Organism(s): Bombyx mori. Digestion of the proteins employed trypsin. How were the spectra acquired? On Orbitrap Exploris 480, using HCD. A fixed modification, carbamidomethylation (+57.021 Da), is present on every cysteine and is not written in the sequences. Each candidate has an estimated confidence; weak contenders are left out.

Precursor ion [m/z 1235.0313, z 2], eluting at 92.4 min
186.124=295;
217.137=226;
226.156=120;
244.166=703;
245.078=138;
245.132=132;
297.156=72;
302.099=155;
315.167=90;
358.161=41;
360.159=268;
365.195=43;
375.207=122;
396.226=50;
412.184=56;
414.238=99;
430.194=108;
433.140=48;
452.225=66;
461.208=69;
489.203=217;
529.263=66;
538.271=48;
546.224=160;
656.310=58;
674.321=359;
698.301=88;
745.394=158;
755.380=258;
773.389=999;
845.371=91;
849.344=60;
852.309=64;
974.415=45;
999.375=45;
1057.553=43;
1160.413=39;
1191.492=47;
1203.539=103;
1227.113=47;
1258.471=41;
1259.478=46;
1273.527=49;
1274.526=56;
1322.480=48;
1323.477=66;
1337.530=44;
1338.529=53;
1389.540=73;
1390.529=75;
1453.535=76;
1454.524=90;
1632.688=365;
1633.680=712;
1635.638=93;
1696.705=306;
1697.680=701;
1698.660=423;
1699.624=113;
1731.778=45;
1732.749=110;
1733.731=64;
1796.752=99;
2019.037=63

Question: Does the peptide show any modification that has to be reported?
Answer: Yes, it bears oxidation on M11.

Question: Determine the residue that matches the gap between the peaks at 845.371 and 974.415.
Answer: The difference is 129.044, which corresponds to glutamate (E), residue mass 129.043.

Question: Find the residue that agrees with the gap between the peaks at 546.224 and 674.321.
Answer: Gap: 128.097 | Match: lysine (K) | Residue mass: 128.095

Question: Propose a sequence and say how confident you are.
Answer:
1. MLDEGKVPFDM(+15.99)SEEFCYMPK, firm

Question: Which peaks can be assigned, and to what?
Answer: y2 244.166 | y3 375.207 | y4 538.271 | y5 698.301 | y6 845.371 | y7 974.415 | y10 1337.530 | b2 245.132 | b3 360.159 | b4 489.203 | b5 546.224 | b6 674.321 | b7 773.389 | y2-H2O 226.156 | y10-CH4SO 1273.527 | b6-H2O 656.310 | b7-H2O 755.380 | a2 217.137 | a4 461.208 | a7 745.394 | internal EGK-H2O 297.156 | internal DEG 302.099 | internal EGK 315.167 | internal LDE 358.161 | internal EGKV 414.238 | internal DEGK 430.194 | y10-CH4SO iso1 1274.526 | y10 iso1 1338.529